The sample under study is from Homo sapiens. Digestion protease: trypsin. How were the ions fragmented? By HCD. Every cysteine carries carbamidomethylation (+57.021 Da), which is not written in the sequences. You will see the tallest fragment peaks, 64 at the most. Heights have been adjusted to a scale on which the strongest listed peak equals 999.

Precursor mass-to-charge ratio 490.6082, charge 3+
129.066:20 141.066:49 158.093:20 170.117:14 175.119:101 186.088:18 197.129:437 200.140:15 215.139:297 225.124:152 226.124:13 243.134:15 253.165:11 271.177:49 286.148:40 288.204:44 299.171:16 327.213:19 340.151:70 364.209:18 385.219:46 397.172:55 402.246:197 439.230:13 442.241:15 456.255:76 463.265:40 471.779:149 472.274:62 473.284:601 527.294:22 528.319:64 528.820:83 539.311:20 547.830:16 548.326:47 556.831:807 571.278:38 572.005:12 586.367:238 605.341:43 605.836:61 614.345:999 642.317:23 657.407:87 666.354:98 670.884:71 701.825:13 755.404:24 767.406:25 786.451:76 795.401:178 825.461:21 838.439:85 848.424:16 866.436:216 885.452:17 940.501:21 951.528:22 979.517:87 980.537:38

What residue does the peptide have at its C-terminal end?
Arginine, symbol R.

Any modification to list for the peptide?
The answer is no.

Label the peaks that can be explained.
175.12 [y1] | 288.20 [y2] | 402.25 [y3] | 473.28 [y4] | 586.37 [y5] | 657.41 [y6] | 786.45 [y7] | 471.78 [y8++] | 528.32 [y9++] | 556.83 [y10++] | 614.35 [y11++] | 670.88 [y12++] | 243.13 [b2] | 158.09 [y1-NH3] | 271.18 [y2-NH3] | 385.22 [y3-NH3] | 456.26 [y4-NH3] | 463.27 [y8-NH3++] | 547.83 [y10-H2O++] | 605.34 [y11-H2O++] | 605.84 [y11-NH3++] | 225.12 [b2-H2O] | 340.15 [b3-H2O] | 397.17 [b4-H2O] | 666.35 [b6-H2O] | 795.40 [b7-H2O] | 866.44 [b8-H2O] | 979.52 [b9-H2O] | 215.14 [a2] | 186.09 [internal AN] | 299.17 [internal LAN] | 327.21 [internal GLR] | 442.24 [internal DGLR] | 528.82 [y9++ isotope]

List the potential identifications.
ELDGLREALANLR
Probability: 99%

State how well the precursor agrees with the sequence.
Theoretical m/z 490.6072; mass error +2.0 ppm.